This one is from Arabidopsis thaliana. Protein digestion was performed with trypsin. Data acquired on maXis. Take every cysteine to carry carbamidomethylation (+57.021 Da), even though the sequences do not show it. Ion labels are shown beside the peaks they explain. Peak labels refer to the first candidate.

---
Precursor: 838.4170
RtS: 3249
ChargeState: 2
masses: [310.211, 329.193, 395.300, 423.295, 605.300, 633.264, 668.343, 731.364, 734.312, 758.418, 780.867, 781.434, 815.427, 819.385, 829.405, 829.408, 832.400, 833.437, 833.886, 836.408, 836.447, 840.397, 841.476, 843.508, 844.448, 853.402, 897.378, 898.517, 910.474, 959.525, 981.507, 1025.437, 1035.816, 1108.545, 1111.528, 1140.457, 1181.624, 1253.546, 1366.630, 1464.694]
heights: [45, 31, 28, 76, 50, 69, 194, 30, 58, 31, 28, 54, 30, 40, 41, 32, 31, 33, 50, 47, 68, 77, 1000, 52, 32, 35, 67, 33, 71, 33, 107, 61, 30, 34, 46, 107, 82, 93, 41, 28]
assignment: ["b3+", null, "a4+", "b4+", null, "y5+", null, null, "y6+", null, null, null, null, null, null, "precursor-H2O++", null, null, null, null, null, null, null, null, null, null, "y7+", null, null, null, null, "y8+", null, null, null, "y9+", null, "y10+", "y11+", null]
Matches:
#1 LPVILDQYTPDMDR	almost certain
Molecular formula: C74H118N18O24S; Calculated mass: 1674.8287 Da; Error: -5.5 ppm; Intensity explained: 22%